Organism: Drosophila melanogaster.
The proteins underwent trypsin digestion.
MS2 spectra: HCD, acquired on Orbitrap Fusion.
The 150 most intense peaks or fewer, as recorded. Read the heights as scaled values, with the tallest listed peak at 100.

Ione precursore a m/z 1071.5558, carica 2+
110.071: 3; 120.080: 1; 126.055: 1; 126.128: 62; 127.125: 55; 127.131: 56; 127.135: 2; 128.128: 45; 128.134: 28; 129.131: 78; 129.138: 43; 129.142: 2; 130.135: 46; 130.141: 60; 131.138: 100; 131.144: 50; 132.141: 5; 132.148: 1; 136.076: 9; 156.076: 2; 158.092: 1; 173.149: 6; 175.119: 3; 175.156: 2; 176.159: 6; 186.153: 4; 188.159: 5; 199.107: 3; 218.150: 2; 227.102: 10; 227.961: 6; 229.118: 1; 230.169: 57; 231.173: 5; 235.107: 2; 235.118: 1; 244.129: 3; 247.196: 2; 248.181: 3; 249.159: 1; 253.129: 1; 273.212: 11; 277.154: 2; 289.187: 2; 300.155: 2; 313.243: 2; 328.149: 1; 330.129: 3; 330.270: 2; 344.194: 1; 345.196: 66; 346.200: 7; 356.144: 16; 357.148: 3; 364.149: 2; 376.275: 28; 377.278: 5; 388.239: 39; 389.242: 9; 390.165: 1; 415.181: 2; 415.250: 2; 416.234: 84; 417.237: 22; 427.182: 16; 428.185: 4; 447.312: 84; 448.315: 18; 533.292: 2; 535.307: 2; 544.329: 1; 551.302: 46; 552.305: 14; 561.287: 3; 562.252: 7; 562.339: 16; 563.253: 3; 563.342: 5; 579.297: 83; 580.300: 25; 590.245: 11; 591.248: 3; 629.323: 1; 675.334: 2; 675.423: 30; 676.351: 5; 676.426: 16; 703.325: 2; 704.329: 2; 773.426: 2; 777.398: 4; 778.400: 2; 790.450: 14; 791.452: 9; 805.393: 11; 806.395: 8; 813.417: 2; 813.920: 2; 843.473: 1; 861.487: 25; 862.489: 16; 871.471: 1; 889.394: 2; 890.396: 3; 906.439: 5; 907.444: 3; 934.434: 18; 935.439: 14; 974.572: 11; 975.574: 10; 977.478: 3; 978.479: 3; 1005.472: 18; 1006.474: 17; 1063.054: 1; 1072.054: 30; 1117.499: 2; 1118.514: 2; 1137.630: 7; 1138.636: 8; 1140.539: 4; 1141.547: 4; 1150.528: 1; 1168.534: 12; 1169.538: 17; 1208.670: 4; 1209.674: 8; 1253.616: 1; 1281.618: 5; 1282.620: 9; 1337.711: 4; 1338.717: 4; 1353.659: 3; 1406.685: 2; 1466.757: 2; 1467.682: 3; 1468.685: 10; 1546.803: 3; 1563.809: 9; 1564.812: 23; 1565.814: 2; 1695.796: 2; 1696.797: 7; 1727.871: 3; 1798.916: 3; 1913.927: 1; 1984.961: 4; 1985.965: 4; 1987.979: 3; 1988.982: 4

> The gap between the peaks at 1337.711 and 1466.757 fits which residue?
They sit 129.046 apart, and that matches glutamate (E) (residue mass 129.043).

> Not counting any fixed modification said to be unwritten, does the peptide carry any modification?
Yes, as follows: a TMT 6/10/11-plex tag on the N-terminus and a TMT 6/10/11-plex tag on K15.

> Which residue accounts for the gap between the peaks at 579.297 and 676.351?
Gap: 97.054 | Match: proline (P) | Residue mass: 97.053

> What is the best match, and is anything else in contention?
  (+229.16)-DAYPEEAYIADLDAK(+229.16) (secure)

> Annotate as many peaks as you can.
376.28: y(1), 447.31: y(2), 562.34: y(3), 675.42: y(4), 790.45: y(5), 861.49: y(6), 974.57: y(7), 1137.63: y(8), 1208.67: y(9), 1337.71: y(10), 1466.76: y(11), 1563.81: y(12), 345.20: b(1), 416.23: b(2), 579.30: b(3), 676.35: b(4), 805.39: b(5), 934.43: b(6), 1005.47: b(7), 1168.53: b(8), 1281.62: b(9), 1467.68: b(11), 1695.80: b(13), 544.33: y(3)-H2O, 773.43: y(5)-NH3, 843.47: y(6)-H2O, 561.29: b(3)-H2O, 1150.53: b(8)-H2O, 388.24: a(2), 551.30: a(3), 777.40: a(5), 906.44: a(6), 977.48: a(7), 1140.54: a(8), 1253.62: a(9), 199.11: internal PE-CO, 227.10: internal PE, 229.12: internal DL, 235.11: internal AY, 249.16: internal YI-CO, 277.15: internal YI, 300.16: internal IAD, 330.13: internal EEA, 356.14: internal PEE, 364.15: internal EAY, 390.17: internal YPE, 415.18: internal ADLD, 427.18: internal PEEA, 590.25: internal PEEAY, 703.33: internal PEEAYI, 136.08: imm Y, 230.17: tag ion, 126.13: tag reporter, 127.13: tag reporter, 127.13: tag reporter, 127.14: tag reporter, 128.13: tag reporter, 128.13: tag reporter, 129.13: tag reporter, 129.14: tag reporter, 129.14: tag reporter, 130.14: tag reporter, 130.14: tag reporter, 131.14: tag reporter, 131.14: tag reporter, 132.14: tag reporter isotope, 132.15: tag reporter isotope, 231.17: tag ion isotope, 346.20: b(1) isotope, 357.15: internal PEE isotope, 377.28: y(1) isotope, 389.24: a(2) isotope, 417.24: b(2) isotope, 428.19: internal PEEA isotope, 448.32: y(2) isotope, 552.31: a(3) isotope, 563.34: y(3) isotope, 580.30: b(3) isotope, 591.25: internal PEEAY isotope, 676.43: y(4) isotope, 778.40: a(5) isotope, 791.45: y(5) isotope, 806.40: b(5) isotope, 862.49: y(6) isotope, 907.44: a(6) isotope, 935.44: b(6) isotope, 975.57: y(7) isotope, 978.48: a(7) isotope, 1006.47: b(7) isotope, 1138.64: y(8) isotope, 1141.55: a(8) isotope, 1169.54: b(8) isotope, 1338.72: y(10) isotope

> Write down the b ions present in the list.
b1, b2, b3, b4, b5, b6, b7, b8, b9, b11 and b13.

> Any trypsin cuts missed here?
Zero missed sites.